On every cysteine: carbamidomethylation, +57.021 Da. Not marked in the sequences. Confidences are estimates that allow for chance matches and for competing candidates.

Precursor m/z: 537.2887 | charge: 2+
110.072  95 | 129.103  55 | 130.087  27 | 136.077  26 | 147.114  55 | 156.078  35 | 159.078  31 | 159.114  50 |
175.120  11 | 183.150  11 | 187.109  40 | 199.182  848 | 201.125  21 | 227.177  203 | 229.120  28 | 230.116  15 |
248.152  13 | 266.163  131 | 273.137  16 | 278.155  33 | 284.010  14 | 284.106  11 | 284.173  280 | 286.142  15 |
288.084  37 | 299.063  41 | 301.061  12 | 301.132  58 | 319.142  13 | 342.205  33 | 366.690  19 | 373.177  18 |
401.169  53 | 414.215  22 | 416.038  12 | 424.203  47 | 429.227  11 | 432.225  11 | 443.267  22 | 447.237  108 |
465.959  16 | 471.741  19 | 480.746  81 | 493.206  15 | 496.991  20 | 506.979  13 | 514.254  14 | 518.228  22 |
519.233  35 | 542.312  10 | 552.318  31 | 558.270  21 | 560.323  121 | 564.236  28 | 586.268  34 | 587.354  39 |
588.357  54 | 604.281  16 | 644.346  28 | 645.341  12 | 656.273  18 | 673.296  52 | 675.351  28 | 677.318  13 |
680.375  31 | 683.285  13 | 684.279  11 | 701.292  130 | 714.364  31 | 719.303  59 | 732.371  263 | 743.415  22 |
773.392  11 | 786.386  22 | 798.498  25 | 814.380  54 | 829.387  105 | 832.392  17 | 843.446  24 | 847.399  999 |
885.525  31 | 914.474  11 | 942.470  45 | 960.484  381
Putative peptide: ILDGDLYHK - confident
Modified residues: none | Precursor error: +7.0 ppm | Cleavages seen: 8 of 8 | Order not fixed by the main ion series: none
Peak assignments: 110.072 = Imm-H; 129.103 = y1-H2O; 130.087 = y1-NH3; 136.077 = Imm-Y; 147.114 = y1; 199.182 = a2; 201.125 = internal-LD-CO; 227.177 = b2; 229.120 = internal-LD; 266.163 = y2-H2O; 273.137 = internal-YH-CO; 284.173 = y2; 286.142 = internal-LDG; 288.084 = internal-DGD; 301.132 = internal-YH; 342.205 = b3; 366.690 = y6^2+; 401.169 = internal-LDGD; 414.215 = internal-LYH; 424.203 = y7^2+; 429.227 = y3-H2O; 447.237 = y3; 471.741 = y8-H2O^2+; 480.746 = y8^2+; 514.254 = b5; 542.312 = y4-H2O; 560.323 = y4; 675.351 = y5; 714.364 = y6-H2O; 732.371 = y6; 829.387 = y7-H2O; 847.399 = y7; 942.470 = y8-H2O; 960.484 = y8

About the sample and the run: The biological source of the sample is Homo sapiens. Fragmentation by HCD.